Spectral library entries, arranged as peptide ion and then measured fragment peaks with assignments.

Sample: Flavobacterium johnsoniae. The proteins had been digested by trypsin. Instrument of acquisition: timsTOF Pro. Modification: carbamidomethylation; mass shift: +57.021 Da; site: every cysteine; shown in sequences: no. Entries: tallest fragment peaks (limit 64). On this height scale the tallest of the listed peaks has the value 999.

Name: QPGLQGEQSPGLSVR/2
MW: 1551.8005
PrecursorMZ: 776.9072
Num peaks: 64
232.075 13
274.187 13 y2
351.201 118
361.218 64 y3
379.199 42 b4-NH3
396.228 21 b4
397.231 35
478.265 17
482.294 17
502.217 13
507.254 118 b5-NH3
509.268 58
524.285 26 b5
531.319 18 y5
564.276 70 b6-NH3
565.775 19
568.271 14
570.788 18 y11-NH3^2
571.708 18
579.301 13 y11^2
579.807 27
605.804 17
627.267 13
628.377 246 y6
647.822 13
648.299 27
650.812 20
655.344 20 y13-H2O^2
656.398 16
664.852 13
676.288 20
677.751 16
693.328 17 b7-NH3
697.399 17 y7-H2O
712.871 24 y14^2
712.894 16
713.382 63
715.400 51 y7
716.411 79
721.358 15
752.391 18
754.643 14
759.888 22
760.360 15
778.864 42
779.420 15
789.323 15
843.467 110 y8
861.844 16
864.561 14
872.373 16
877.507 15
908.409 71 b9-NH3
926.990 21
928.430 13
972.456 19
973.516 45
975.576 16
1029.532 297 y10
1157.590 89 y11
1175.567 21 b12-NH3
1534.797 954
1536.805 241
1552.807 999 precursor
Confidence in the match: 99%

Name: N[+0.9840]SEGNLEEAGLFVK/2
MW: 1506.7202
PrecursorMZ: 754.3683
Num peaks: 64
302.154 68
314.089 71
315.097 79
330.168 61
332.109 100 b3
354.091 78
360.160 53
361.134 58 a4
384.105 62
389.125 54 b4
393.248 269 y3
401.145 49
422.129 58
431.156 56
440.140 50
458.148 94
468.140 230
486.145 247 b5-NH3
486.160 107
501.231 59
503.173 187 b5
506.337 76 y4
523.206 50
524.224 75
553.223 80
560.803 69
563.358 146 y5
571.252 89
582.224 55
589.318 60
599.231 203 b6-NH3
616.262 113 b6
634.388 654 y6
644.328 59 y12-H2O^2
645.341 66
650.380 63
653.335 49 y12^2
653.845 60
654.267 77
669.339 60
688.848 54
732.839 68
736.859 86
763.435 506 y7
810.385 53
875.318 59
892.480 340 y8
892.503 85
964.994 49
987.531 52
1002.395 76 b10
1005.566 631 y9
1007.584 73
1031.501 51
1115.495 68 b11
1119.602 90 y10
1159.627 69
1176.626 214 y11
1305.658 106 y12
1392.693 124 y13
1489.608 154
1489.706 330
1507.727 999 precursor
1507.743 459
Confidence in the match: 98%